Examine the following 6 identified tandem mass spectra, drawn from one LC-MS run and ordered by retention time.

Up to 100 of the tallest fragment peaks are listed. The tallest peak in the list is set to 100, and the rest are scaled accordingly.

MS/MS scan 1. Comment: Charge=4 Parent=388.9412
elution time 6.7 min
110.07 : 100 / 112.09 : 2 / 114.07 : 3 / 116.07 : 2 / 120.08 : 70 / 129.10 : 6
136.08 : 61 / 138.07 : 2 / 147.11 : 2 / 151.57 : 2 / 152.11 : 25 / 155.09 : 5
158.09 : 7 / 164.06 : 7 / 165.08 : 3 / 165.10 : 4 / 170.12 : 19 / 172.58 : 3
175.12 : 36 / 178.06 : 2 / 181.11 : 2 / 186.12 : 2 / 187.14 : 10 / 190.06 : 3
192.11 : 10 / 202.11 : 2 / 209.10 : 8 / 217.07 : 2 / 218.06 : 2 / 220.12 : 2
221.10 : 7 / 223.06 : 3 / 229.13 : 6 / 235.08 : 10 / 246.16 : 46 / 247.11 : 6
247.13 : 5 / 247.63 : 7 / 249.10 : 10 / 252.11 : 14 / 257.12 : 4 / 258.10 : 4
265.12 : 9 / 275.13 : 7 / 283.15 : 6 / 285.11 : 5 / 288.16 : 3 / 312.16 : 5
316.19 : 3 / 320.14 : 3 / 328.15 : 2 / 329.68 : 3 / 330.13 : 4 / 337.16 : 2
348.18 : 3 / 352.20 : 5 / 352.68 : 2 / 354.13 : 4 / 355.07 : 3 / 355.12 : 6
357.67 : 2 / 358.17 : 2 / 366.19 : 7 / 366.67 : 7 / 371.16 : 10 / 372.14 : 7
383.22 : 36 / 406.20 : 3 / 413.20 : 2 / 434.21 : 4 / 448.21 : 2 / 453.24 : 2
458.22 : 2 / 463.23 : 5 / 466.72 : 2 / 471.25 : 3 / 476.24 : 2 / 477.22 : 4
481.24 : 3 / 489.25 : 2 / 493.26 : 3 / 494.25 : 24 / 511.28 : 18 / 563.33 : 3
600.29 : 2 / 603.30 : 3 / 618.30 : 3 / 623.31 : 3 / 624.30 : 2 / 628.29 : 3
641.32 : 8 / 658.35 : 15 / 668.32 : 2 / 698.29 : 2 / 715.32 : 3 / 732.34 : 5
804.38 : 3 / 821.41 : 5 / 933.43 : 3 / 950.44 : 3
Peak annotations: 110.07 imm H; 112.09 imm R-NH3; 120.08 imm F; 136.08 imm Y; 158.09 y1-NH3; 175.12 y1; 181.11 int HA-CO; 192.11 y3++; 209.10 int HA; 220.12 y5+++; 229.13 y2-NH3; 235.08 b2-NH3; 246.16 y2; 247.63 y4-NH3++; 252.11 b2; 275.13 int HH; 329.68 y5++; 337.16 int QHA; 352.20 int HK[hydroxyisobutyryl]; 357.67 b5-H2O++; 358.17 b5-NH3++; 366.19 y3-NH3; 366.67 b5++; 371.16 b3-H2O; 372.14 b3-NH3; 383.22 y3; 413.20 int FQH; 448.21 b6++; 463.23 int HK[hydroxyisobutyryl]E-H2O; 466.72 y7-H2O++; 481.24 int HK[hydroxyisobutyryl]E; 493.26 y4-H2O; 494.25 y4-NH3; 511.28 y4; 603.30 b4; 618.30 int HHK[hydroxyisobutyryl]E; 641.32 y5-NH3; 658.35 y5; 715.32 b5-NH3; 732.34 b5; 804.38 y6-NH3; 821.41 y6; 933.43 y7-NH3; 950.44 y7
Match: NHHK[hydroxyisobutyryl]EYFQHAR
Confidence in the match: high

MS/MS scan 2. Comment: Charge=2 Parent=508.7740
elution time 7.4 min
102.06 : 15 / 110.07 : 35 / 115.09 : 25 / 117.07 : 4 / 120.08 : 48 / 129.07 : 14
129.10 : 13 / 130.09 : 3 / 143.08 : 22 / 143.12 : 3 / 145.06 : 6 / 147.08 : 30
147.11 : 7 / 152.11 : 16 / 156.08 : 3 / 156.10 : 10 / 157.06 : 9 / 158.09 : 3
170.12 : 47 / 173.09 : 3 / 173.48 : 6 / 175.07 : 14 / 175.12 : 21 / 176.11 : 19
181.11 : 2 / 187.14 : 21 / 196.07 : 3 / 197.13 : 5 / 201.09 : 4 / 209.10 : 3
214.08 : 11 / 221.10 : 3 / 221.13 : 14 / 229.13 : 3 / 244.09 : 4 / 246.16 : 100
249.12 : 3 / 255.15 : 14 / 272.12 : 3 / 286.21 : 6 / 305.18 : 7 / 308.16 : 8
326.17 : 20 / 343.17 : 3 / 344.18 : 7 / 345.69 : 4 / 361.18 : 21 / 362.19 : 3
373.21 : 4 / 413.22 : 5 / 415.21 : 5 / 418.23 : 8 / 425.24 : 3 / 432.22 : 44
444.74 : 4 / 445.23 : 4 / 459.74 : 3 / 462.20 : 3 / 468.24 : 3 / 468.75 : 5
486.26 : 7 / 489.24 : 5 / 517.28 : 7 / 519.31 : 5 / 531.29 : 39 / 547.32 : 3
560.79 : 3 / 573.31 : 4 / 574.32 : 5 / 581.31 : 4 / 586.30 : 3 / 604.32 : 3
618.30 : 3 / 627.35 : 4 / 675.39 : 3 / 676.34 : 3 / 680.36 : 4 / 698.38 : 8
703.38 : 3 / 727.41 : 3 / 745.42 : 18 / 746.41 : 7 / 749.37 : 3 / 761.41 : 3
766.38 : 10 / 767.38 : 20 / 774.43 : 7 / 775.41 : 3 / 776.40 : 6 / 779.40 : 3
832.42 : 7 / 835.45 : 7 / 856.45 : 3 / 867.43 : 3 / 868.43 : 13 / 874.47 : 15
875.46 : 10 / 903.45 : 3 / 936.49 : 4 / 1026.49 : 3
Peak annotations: 102.06 imm E; 115.09 a2; 143.08 b2; 158.09 y1-NH3; 175.12 y1; 229.13 y2-NH3; 246.16 y2; 272.12 b3; 343.17 y3-H2O; 361.18 y3; 373.21 y6++; 432.22 y4; 468.24 b4-H2O; 486.26 b4; 531.29 y5; 727.41 y6-H2O; 745.42 y6; 856.45 y7-H2O; 874.47 y7
Match: AAEK[hydroxyisobutyryl]VADAR
Confidence in the match: high

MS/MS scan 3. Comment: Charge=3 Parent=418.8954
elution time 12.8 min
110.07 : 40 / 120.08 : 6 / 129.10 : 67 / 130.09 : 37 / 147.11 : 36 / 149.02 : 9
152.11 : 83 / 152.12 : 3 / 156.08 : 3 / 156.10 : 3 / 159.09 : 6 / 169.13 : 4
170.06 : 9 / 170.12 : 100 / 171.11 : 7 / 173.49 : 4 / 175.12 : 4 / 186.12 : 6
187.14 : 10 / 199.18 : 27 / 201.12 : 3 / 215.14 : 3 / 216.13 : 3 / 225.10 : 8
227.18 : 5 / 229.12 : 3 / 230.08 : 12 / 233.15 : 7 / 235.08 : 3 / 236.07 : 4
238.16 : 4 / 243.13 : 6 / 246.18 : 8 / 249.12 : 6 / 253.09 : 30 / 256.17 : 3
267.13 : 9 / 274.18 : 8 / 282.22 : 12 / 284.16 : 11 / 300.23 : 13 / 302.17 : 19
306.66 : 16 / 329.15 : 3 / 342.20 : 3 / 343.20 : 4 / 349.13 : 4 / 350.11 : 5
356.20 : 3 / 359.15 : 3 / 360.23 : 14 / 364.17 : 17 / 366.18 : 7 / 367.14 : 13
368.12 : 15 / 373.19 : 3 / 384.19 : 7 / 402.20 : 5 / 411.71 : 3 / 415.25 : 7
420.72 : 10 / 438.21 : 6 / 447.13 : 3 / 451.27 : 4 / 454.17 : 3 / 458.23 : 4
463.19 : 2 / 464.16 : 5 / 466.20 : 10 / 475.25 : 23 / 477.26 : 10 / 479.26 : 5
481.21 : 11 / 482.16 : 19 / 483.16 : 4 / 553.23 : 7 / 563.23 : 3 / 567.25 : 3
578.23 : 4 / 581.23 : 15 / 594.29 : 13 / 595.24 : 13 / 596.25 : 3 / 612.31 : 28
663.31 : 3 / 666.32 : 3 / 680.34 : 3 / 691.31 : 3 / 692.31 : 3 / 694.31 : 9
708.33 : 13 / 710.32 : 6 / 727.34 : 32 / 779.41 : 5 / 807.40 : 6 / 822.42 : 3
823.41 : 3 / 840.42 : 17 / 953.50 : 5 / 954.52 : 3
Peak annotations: 110.07 imm H; 129.10 y1-H2O; 130.09 y1-NH3; 147.11 y1; 246.18 y2; 274.18 a2; 284.16 b2-H2O; 302.17 b2; 306.66 y5++; 329.15 int DNV; 342.20 int LLD; 343.20 y3-NH3; 360.23 y3; 364.17 y6++; 366.18 int LDH; 367.14 int HDN; 368.12 int DHD; 411.71 y7-H2O++; 415.25 b3; 420.72 y7++; 458.23 y4-NH3; 466.20 int HDNV; 475.25 y4; 477.26 y8++; 479.26 int LLDH; 481.21 int LDHD; 482.16 int DHDN; 612.31 y5; 727.34 y6; 840.42 y7; 953.50 y8
Match: SK[hydroxyisobutyryl]LLDHDNVK
Confidence in the match: high

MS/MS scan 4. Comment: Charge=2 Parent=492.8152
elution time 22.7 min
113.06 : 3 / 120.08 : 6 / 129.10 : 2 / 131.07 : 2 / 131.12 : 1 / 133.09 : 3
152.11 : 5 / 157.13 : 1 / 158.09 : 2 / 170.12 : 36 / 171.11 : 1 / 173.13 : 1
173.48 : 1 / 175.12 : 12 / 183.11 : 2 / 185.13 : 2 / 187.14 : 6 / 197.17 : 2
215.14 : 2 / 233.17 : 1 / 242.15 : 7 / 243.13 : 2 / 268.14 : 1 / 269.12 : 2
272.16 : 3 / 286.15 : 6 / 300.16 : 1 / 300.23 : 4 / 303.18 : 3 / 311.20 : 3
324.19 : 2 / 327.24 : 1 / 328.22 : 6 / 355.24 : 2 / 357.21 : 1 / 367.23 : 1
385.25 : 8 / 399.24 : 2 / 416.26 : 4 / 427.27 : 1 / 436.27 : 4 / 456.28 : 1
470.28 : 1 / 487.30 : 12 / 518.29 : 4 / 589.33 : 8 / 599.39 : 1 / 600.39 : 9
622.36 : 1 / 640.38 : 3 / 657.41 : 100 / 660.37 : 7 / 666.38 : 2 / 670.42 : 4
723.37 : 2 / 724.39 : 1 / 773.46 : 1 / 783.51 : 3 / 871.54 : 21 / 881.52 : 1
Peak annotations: 157.13 int LA-CO; 158.09 y1-NH3; 171.11 int GL; 175.12 y1; 185.13 int LA; 242.15 int LQ; 272.16 int K[hydroxyisobutyryl]G; 286.15 y2-NH3; 300.23 a2; 303.18 y2; 311.20 b2-NH3; 328.22 b2; 355.24 int GLAL; 367.23 b3-H2O; 385.25 b3; 399.24 y3-NH3; 416.26 y3; 436.27 y7++; 456.28 int K[hydroxyisobutyryl]GLA; 470.28 y4-NH3; 487.30 y4; 600.39 y5; 640.38 y6-NH3; 657.41 y6; 871.54 y7
Match: LK[hydroxyisobutyryl]GLALQR
Confidence in the match: high

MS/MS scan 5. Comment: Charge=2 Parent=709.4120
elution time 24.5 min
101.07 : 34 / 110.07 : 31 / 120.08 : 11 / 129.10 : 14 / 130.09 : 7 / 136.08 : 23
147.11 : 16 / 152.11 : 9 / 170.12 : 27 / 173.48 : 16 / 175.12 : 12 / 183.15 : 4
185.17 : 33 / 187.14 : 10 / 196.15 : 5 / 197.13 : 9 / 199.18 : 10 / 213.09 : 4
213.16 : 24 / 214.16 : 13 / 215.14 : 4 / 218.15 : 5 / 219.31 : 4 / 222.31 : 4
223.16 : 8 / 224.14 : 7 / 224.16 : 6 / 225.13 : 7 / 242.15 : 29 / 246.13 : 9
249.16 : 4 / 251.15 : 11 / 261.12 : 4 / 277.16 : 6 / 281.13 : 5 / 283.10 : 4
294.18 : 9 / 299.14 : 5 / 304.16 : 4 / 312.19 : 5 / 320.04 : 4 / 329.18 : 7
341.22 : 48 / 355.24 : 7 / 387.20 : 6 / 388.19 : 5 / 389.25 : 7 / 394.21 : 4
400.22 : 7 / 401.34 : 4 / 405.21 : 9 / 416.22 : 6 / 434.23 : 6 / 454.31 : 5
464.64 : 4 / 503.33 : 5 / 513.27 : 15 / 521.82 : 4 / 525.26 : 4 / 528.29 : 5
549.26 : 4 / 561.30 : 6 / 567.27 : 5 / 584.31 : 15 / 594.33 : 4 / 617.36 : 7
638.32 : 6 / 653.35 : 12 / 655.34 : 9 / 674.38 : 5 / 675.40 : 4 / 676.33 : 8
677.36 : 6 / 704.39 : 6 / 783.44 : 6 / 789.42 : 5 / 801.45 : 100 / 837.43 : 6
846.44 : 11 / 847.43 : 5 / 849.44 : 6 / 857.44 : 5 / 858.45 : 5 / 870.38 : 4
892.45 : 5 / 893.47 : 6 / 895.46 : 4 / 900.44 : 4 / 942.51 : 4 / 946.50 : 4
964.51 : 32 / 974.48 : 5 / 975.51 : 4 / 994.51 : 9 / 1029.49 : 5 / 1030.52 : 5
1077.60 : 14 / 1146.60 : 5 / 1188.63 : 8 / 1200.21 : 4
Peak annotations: 101.07 imm Q; 129.10 y1-H2O; 130.09 y1-NH3; 136.08 imm Y; 147.11 y1; 185.17 a2; 213.16 b2; 218.15 y2; 281.13 int PSN-H2O; 299.14 int PSN; 341.22 b3; 355.24 int LQL; 400.22 int NK[hydroxyisobutyryl]A; 405.21 int QLY; 454.31 b4; 513.27 int PSNK[hydroxyisobutyryl]; 584.31 int PSNK[hydroxyisobutyryl]A; 594.33 y10-H2O++; 655.34 int PSNK[hydroxyisobutyryl]AA; 704.39 y6; 783.44 b7-H2O; 801.45 b7; 946.50 y8-H2O; 964.51 y8; 1077.60 y9; 1188.63 y10-NH3
Match: VLQLYPSNK[hydroxyisobutyryl]AAK
Confidence in the match: high

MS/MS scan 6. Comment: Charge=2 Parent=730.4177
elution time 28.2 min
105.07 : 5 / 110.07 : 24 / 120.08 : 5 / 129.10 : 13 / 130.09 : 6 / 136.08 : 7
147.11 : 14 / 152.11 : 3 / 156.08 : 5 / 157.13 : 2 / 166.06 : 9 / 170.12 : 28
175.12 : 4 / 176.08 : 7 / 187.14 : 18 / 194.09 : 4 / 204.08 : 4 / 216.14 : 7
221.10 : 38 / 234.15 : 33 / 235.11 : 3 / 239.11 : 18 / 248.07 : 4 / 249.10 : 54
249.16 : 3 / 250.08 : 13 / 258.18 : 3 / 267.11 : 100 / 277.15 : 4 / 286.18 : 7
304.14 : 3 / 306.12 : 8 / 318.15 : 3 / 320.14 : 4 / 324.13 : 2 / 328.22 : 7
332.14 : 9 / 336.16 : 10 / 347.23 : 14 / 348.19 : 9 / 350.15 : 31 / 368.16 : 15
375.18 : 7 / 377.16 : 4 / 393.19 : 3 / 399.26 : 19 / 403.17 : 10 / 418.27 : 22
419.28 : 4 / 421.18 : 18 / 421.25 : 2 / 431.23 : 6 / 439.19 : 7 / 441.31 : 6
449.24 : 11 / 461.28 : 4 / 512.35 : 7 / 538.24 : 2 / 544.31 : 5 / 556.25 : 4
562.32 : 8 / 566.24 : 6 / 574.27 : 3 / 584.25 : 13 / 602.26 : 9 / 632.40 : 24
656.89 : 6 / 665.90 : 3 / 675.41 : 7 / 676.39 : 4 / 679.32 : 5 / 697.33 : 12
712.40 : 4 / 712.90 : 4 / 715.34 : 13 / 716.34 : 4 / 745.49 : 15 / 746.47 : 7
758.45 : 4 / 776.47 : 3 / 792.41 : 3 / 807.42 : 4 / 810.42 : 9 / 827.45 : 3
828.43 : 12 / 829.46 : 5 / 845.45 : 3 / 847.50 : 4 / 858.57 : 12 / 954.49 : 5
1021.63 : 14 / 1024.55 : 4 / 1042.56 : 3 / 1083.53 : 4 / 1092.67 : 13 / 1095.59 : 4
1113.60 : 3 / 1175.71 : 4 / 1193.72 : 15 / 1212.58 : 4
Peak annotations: 110.07 imm H; 129.10 y1-H2O; 130.09 y1-NH3; 136.08 imm Y; 147.11 y1; 216.14 y2-H2O; 234.15 y2; 235.11 int AY; 239.11 a2; 249.10 b2-H2O; 249.16 int YL-CO; 258.18 int K[hydroxyisobutyryl]A-CO; 267.11 b2; 277.15 int YL; 286.18 int K[hydroxyisobutyryl]A; 318.15 int TAY-H2O; 328.22 int IK[hydroxyisobutyryl]; 336.16 int TAY; 347.23 y3; 348.19 int AYL; 350.15 b3-H2O; 368.16 b3; 399.26 int IK[hydroxyisobutyryl]A; 418.27 y4; 421.18 b4-H2O; 439.19 b4; 441.31 int LIK[hydroxyisobutyryl]; 449.24 int TAYL; 461.28 int AYLI; 512.35 int LIK[hydroxyisobutyryl]A; 574.27 a5; 584.25 b5-H2O; 602.26 b5; 632.40 y5; 656.89 y11-H2O++; 665.90 y11++; 697.33 b6-H2O; 715.34 b6; 745.49 y6; 810.42 b7-H2O; 828.43 b7; 858.57 y7; 1021.63 y8; 1024.55 b8-H2O; 1042.56 b8; 1092.67 y9; 1095.59 b9-H2O; 1113.60 b9; 1175.71 y10-H2O; 1193.72 y10
Match: EHTAYLIK[hydroxyisobutyryl]ALSK
Confidence in the match: high

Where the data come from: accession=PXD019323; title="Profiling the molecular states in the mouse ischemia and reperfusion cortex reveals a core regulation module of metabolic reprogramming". Material from Mus musculus was analysed. The digest was prepared with trypsin. For these measurements the instrument was Q Exactive Plus and fragmentation was done by HCD.